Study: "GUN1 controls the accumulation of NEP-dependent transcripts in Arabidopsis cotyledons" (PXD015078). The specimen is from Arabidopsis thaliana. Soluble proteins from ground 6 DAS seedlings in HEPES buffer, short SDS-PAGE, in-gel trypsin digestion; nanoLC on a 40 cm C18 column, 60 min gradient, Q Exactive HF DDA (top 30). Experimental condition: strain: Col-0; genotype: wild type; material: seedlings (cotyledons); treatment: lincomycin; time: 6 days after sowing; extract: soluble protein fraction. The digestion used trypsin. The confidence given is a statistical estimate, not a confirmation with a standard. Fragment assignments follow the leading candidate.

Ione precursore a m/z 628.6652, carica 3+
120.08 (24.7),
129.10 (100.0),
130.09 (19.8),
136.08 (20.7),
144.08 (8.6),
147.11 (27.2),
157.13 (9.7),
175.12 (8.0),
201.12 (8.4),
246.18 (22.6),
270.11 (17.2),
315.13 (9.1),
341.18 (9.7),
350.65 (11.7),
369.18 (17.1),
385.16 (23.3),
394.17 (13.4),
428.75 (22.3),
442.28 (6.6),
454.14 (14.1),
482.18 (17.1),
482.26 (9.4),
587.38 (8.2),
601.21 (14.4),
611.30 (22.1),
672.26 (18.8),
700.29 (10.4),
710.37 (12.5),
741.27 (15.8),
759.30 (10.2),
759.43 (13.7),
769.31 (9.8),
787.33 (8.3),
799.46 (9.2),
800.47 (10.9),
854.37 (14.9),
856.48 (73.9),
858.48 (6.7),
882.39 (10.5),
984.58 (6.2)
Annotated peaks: 147.11 is y1+ | 246.18 is y2+ | 587.38 is y5+ | 759.43 is y7+ | 856.48 is y8+ | 428.75 is y8++ | 984.58 is y9+ | 482.18 is b4+ | 315.13 is b5++ | 700.29 is b6+ | 350.65 is b6++ | 787.33 is b7+ | 394.17 is b7++ | 129.10 is y1-H2O+ | 130.09 is y1-NH3+ | 769.31 is b7-H2O+ | 385.16 is b7-H2O++ | 882.39 is b8-H2O+ | 201.12 is int. SL | 270.11 is int. PGD | 369.18 is int. PGDV | 482.26 is int. PGDVL | 611.30 is int. PGDVLE | 120.08 is imm F
Match: M[+15.9949]S[-18.0106]QHFASLKPGDVLEVK [high, 85%]
Mass error: +6.7 ppm
Explained intensity: 73%
Bonds covered: 10 of 16
Organism: Arabidopsis thaliana
Order not fixed by the main ion series: M1-H4, G11-D12, V13-E15